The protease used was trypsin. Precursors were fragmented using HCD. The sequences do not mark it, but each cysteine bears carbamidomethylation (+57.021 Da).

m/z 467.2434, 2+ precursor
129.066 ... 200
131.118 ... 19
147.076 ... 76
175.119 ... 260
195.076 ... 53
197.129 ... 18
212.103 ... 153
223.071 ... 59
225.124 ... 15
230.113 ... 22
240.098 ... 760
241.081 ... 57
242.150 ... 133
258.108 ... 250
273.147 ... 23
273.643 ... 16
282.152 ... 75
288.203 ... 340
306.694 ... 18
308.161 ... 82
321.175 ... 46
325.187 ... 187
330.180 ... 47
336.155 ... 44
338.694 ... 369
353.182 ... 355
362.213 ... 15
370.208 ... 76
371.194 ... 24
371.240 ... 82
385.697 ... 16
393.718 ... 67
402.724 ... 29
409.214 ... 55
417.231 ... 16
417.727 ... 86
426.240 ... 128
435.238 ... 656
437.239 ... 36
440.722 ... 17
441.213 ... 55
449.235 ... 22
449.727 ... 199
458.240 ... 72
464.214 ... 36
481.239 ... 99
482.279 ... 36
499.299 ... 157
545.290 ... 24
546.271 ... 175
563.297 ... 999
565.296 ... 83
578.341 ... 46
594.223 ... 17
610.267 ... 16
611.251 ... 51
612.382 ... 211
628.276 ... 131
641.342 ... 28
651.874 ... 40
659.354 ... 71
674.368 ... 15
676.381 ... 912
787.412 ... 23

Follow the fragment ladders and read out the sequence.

From precursor m/z 467.2434 and charge 2+, the neutral mass comes to 932.472 Da.

y series from the C-terminal end, starting value H2O + H+ (19.018):
y1 175.119: +156.101 = R
y2 288.203: +113.084 = L/I
y3 435.238: +147.035 = M(+15.99)
y4 563.297: +128.059 = Q
y5 676.381: +113.084 = L/I
The last y ion falls 257.10 short of MH+, which corresponds to a gap, perhaps A + W, or C(+57.02) + P, or E + Q

b fragments, read from the N-terminus, starting with one proton (1.007):
b2 258.108: +257.101 = a gap, perhaps A + W, or C(+57.02) + P, or E + Q
b3 371.194: +113.086 = L/I

Putting the steps together: {257.101}LQM(+15.99)LR. This is not a full sequence. L = Leu or Ile.

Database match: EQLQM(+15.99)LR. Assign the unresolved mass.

257.101: EQ, 257.101 by calculation
Peptide mass: 932.475 Da (calculated).

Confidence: 99%
Peak labels:
y1	175.12
y2	288.20
y3	435.24
y4	563.30
y4++	282.15
y5	676.38
y5++	338.69
y6++	402.72
b2	258.11
b3	371.19
y3-CH4SO	371.24
y3-H2O	417.23
y4-CH4SO	499.30
y4-H2O	545.29
y4-NH3	546.27
y5-CH4SO	612.38
y5-NH3	659.35
y5-CH4SO++	306.69
y5-NH3++	330.18
y6-NH3	787.41
b2-H2O	240.10
b2-NH3	241.08
b3-H2O	353.18
b4-H2O	481.24
b5-H2O	628.28
a2	230.11
p-H2O++	458.24
int. QL	242.15
int. QLQ	370.21